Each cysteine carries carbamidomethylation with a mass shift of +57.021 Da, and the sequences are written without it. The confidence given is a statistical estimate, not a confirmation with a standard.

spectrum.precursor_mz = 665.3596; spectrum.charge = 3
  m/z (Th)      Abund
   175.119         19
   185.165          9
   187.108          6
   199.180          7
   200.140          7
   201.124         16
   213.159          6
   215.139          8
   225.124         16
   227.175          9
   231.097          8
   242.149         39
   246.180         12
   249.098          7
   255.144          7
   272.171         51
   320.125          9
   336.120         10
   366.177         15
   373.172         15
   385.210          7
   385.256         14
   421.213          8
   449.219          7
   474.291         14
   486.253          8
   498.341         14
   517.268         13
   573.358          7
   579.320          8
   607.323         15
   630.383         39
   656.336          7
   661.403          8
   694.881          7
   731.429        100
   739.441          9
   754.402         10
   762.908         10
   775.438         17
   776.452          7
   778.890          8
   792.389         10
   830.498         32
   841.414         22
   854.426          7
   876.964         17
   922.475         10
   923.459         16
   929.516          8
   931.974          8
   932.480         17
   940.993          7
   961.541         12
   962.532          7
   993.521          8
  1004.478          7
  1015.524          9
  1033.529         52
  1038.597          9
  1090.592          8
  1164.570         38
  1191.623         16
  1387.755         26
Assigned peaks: [(185.17, "int(IV-CO)"), (201.12, "int(VT)"), (213.16, "int(IV)"), (225.12, "b2-NH3"), (231.10, "int(TE)"), (242.15, "b2"), (246.18, "y2"), (366.18, "int(VEH)"), (373.17, "int(TGVD)"), (385.21, "int(GVDI)"), (474.29, "y4"), (517.27, "b9 2+"), (573.36, "y5"), (607.32, "b5"), (630.38, "y6"), (731.43, "y7"), (754.40, "y14-NH3 2+"), (762.91, "y14 2+"), (830.50, "y8"), (876.96, "y16 2+"), (932.48, "y17-NH3 2+"), (940.99, "y17 2+"), (961.54, "y9"), (1015.52, "b9-H2O"), (1033.53, "b9"), (1090.59, "y10"), (1164.57, "b10"), (1191.62, "y11"), (1387.76, "y13")]
Candidate: IQVEHPVTEMVTGVDIVK 99%
Modified residues: none
Molecular formula: C88H148N22O28S
Explained intensity: 61%
Cleavages seen: 13 of 17
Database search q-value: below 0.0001
Protein match: Biotin carboxylase (accC1, O67580)
Position in protein: 292-309
Observed mass: 1993.057 Da

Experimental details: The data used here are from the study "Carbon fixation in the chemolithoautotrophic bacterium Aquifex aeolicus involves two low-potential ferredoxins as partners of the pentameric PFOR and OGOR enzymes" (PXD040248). Origin (species): Aquifex aeolicus. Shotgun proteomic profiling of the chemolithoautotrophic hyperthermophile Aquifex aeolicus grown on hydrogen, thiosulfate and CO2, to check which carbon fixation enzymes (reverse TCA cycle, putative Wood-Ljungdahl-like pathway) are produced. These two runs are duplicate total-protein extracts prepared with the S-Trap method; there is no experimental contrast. Conditions of this sample: strain: VF5; material: cells; medium: SME mineral medium with thiosulfate under H2/CO2; time: late exponential phase; extract: total protein extract (5% SDS), S-Trap digestion. The proteins underwent trypsin digestion. MS2 spectra: HCD, acquired on Q Exactive.